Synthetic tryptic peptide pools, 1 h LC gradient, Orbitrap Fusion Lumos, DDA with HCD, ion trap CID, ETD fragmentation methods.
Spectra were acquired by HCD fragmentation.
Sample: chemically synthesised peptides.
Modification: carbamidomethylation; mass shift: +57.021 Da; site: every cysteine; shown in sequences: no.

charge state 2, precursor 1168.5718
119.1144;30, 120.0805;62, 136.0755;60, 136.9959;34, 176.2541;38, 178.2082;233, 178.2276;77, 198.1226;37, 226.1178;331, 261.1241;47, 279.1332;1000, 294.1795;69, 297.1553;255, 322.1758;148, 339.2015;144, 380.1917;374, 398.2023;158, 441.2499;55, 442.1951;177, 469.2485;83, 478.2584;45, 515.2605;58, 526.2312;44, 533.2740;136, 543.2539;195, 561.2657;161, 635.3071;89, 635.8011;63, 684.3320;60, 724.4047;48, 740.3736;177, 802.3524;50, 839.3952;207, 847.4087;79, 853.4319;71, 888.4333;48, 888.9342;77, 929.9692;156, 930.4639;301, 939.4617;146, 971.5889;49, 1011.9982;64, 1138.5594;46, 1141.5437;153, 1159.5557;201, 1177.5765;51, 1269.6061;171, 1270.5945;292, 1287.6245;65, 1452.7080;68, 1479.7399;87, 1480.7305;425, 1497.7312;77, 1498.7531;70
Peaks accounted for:
279.1332  y2 +PY
442.1951  y3 +Y
543.2539  y4 +T
839.3952  y7 +PQA
1177.5765  y10 +QPL
226.1178  b2 +QP
339.2015  b3 +I
1159.5557  b10
1287.6245  b11 +Q
1497.7312  b13 +PL
261.1241  y2-H2O
322.1758  b3-NH3
469.2485  b4-NH3
684.3320  b6-NH3
847.4087  b7-NH3
1141.5437  b10-H2O
1269.6061  b11-H2O
1270.5945  b11-NH3
635.3071  b11-H2O 2+
635.8011  b11-NH3 2+
1479.7399  b13-H2O
1480.7305  b13-NH3
740.3736  b13-H2O 2+
853.4319  b15-NH3 2+
888.4333  b16-H2O 2+
888.9342  b16-NH3 2+
939.4617  b17-NH3 2+
198.1226  a2
297.1553  PQA internal
398.2023  PQAT internal
526.2312  FSQY internal
561.2657  PQATY internal
120.0805  Imm-F
136.0755  Imm-Y
1498.7531  b13 isotope
Ranked matches:
  QPIFSQYASHQPLPQATYPY - 90%
Modifications: none | Theoretical neutral mass: 2335.1273 Da | Error: +0.7 ppm | Share of listed intensity explained: 74% | Backbone bonds with an ion: 8 of 19 | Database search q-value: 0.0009 | Observed mass: 2335.129 Da | Termini: one end was not made by the enzyme | Order not fixed by the main ion series: Q1-P2, F4-H10, P12-L13, P14-A16, P19-Y20